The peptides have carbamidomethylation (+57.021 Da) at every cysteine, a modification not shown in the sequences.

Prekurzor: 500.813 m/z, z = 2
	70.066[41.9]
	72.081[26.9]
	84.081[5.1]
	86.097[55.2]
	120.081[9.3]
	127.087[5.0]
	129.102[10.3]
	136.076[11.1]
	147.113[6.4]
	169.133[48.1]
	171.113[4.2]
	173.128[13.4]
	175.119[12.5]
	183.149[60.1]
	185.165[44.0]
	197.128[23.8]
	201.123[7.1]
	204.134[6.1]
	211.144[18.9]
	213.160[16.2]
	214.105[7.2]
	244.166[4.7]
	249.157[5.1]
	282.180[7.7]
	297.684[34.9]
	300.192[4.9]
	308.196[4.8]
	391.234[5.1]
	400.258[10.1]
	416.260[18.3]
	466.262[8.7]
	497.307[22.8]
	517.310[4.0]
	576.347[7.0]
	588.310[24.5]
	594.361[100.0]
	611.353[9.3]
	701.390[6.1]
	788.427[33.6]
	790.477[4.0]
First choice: PLPVPPPVGK
Posterior probability: 99%
Modifications: none
Theoretical neutral mass: 999.6117 Da
Matched intensity: 65%
Bond coverage: 7 of 9
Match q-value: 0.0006
Observed mass: 999.611 Da
Stretches of unproven order: P1-L2, P7-V8
Fragment annotation:
	70.066[41.9] [imm(P)]
	72.081[26.9] [imm(V)]
	84.081[5.1] [imm(K-NH3)]
	86.097[55.2] [imm(L/I)]
	120.081[9.3] [?]
	127.087[5.0] [?]
	129.102[10.3] [y1-H2O]
	136.076[11.1] [?]
	147.113[6.4] [y1]
	169.133[48.1] [int. PV-CO]
	171.113[4.2] [?]
	173.128[13.4] [?]
	175.119[12.5] [?]
	183.149[60.1] [a2]
	185.165[44.0] [?]
	197.128[23.8] [int. PV]
	201.123[7.1] [?]
	204.134[6.1] [y2]
	211.144[18.9] [b2]
	213.160[16.2] [?]
	214.105[7.2] [?]
	244.166[4.7] [?]
	249.157[5.1] [y5++]
	282.180[7.7] [?]
	297.684[34.9] [y6++]
	300.192[4.9] [?]
	308.196[4.8] [b3]
	391.234[5.1] [int. PVPP]
	400.258[10.1] [y4]
	416.260[18.3] [?]
	466.262[8.7] [?]
	497.307[22.8] [y5]
	517.310[4.0] [?]
	576.347[7.0] [?]
	588.310[24.5] [?]
	594.361[100.0] [y6]
	611.353[9.3] [?]
	701.390[6.1] [?]
	788.427[33.6] [?]
	790.477[4.0] [y8]

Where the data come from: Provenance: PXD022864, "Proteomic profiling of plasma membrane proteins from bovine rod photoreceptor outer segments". The study covers Bos taurus and Mus musculus. Sample details: material: retina serial section; section number: 3. Cleaved with trypsin. These are HCD spectra acquired on Q Exactive HF.